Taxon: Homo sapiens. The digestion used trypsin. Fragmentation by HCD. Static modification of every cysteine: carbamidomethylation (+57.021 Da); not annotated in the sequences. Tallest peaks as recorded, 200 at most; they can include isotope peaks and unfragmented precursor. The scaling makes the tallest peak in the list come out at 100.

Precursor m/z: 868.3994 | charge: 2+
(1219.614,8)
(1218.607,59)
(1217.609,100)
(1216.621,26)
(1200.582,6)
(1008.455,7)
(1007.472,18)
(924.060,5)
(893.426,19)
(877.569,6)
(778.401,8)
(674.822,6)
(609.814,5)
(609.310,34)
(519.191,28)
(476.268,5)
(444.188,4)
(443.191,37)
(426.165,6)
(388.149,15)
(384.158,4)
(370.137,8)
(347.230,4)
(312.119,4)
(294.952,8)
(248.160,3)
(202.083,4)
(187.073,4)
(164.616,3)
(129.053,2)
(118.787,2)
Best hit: ADSNMPLNN[+0.9840]SSQEVTK
Probability correct: 0.95
Other possibilities: none found
Theoretical neutral mass: 1734.7730 Da
Precursor error: +6.5 ppm
Share of listed intensity explained: 75%
Source protein: Uncharacterized protein C3orf62 (C3orf62, Q6ZUJ4)
Organism: Homo sapiens
Neutral mass: 1734.784 Da
Fragment assignments: 248.160 y2, 347.230 y3, 476.268 y4, 778.401 y7, 893.426 y8, 1007.472 y9, 1217.609 y11, 609.310 y11^2, 674.822 y12^2, 187.073 b2, 388.149 b4, 519.191 b5, 1200.582 y11-17, 370.137 b4-18, 202.083 int SN, 609.814 y11^2 13C, 1218.607 y11 13C, 1219.614 y11 13C2